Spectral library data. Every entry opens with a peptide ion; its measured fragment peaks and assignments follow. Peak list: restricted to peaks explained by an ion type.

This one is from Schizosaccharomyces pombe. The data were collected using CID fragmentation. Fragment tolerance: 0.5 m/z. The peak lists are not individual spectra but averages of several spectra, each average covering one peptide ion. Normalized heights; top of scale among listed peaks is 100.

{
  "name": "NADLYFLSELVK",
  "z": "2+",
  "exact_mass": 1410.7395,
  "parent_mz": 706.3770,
  "masses": [301.20, 414.20, 488.40, 560.30, 575.40, 577.30, 688.40, 689.40, 697.40, 724.40, 820.40, 835.50, 836.50, 837.40, 907.40, 924.40, 998.50, 1053.40, 1111.60, 1226.70, 1265.50, 1266.50],
  "heights": [10, 18, 39, 10, 47, 38, 58, 12, 22, 11, 20, 94, 9, 22, 12, 30, 100, 8, 26, 38, 80, 8],
  "label": ["b3", "b4", "y4", "b5-NH3", "y5", "b5", "y6", "y6 iso1", "parent-H2O++", "b6", "b7-NH3", "y7", "y7 iso1", "b7", "b8-NH3", "b8", "y8", "b9", "y9", "y10", "b11", "b11 iso1"]
}
Estimated confidence: 0.99

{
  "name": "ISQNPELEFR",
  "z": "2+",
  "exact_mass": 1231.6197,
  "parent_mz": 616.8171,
  "masses": [322.30, 425.20, 443.20, 451.30, 452.30, 507.90, 516.80, 523.40, 564.40, 608.00, 652.30, 669.40, 693.40, 782.20, 790.40, 791.40, 904.40, 905.50, 911.60, 1032.40],
  "heights": [23, 6, 22, 21, 7, 32, 30, 20, 14, 35, 6, 6, 6, 9, 100, 24, 46, 15, 6, 7],
  "label": ["y2", "b4-H2O", "b4", "y3", "y3 iso1", "y8-H2O++", "y8++", "b5-NH3", "y4", "parent-H2O++", "b6-NH3", "b6", "y5", "b7", "y6", "y6 iso1", "y7", "y7 iso1", "b8", "y8"]
}
Estimated confidence: 0.99

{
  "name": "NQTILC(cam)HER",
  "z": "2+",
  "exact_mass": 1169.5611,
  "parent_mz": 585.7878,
  "masses": [226.20, 243.10, 326.10, 439.30, 441.40, 457.30, 464.90, 519.80, 553.40, 601.40, 714.30, 715.20, 827.50, 828.40, 928.50],
  "heights": [18, 24, 31, 33, 29, 21, 20, 16, 25, 45, 100, 29, 42, 25, 81],
  "label": ["b2-NH3", "b2", "b3-H2O", "b4-H2O", "y3", "b4", "y7++", "y8-H2O++", "b5-NH3", "y4", "y5", "y5 iso1", "y6", "y6 iso1", "y7"]
}
Estimated confidence: 0.99

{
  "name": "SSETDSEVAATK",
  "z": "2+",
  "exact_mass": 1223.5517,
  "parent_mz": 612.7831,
  "masses": [248.20, 286.10, 319.20, 390.20, 405.20, 489.30, 502.20, 520.30, 525.90, 569.40, 603.90, 705.40, 817.30, 820.40, 821.60, 835.30, 888.30, 906.40, 921.50, 922.40, 959.30, 977.30, 1050.30, 1078.50],
  "heights": [8, 5, 9, 16, 4, 9, 4, 7, 8, 4, 100, 17, 5, 19, 4, 7, 5, 8, 31, 8, 7, 9, 11, 6],
  "label": ["y2", "b3-H2O", "y3", "y4", "b4", "y5", "b5-H2O", "b5", "y10++", "y11++", "parent-H2O++", "y7", "b8-H2O", "y8", "y8 iso1", "b8", "b9-H2O", "b9", "y9", "y9 iso1", "b10-H2O", "b10", "y10", "b11"]
}
Estimated confidence: 0.99

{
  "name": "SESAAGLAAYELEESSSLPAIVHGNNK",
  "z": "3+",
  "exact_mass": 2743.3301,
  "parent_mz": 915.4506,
  "masses": [475.50, 569.40, 598.40, 618.90, 668.30, 687.50, 727.10, 740.50, 758.40, 791.40, 843.60, 848.10, 903.50, 949.50, 950.60, 994.10, 1029.70, 1065.30, 1121.80, 1150.30, 1185.80, 1221.30, 1264.80],
  "heights": [11, 6, 11, 5, 6, 7, 7, 6, 6, 11, 8, 11, 21, 13, 6, 53, 77, 100, 21, 88, 39, 16, 46],
  "label": ["y9++", "y5", "b7-H2O", "y12++", "y6", "b8", "y14++", "b9-H2O", "b9", "y15++", "y25+++", "y16++", "b10-H2O or y17-H2O++", "y9", "y9 iso1", "y18++", "y19++", "y20++", "y21++", "y22++", "y23++ or b24++", "y24++", "y25++"]
}
Estimated confidence: 0.99

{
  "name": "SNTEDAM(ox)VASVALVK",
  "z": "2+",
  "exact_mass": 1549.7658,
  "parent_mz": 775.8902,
  "masses": [359.30, 430.30, 529.30, 600.30, 616.40, 666.50, 675.40, 687.50, 766.90, 917.40, 933.40, 1004.50, 1103.50, 1119.60, 1121.40, 1248.60, 1386.70, 1404.70],
  "heights": [12, 36, 12, 12, 38, 20, 23, 40, 100, 12, 33, 33, 18, 34, 13, 18, 15, 22],
  "label": ["y3", "y4", "y5", "b6-H2O", "y6", "y13-H2O++", "y13++", "y7", "parent-H2O++", "b9-H2O", "y9", "y10", "b11-H2O", "y11", "b11", "y12", "b14-H2O", "b14"]
}
Estimated confidence: 0.99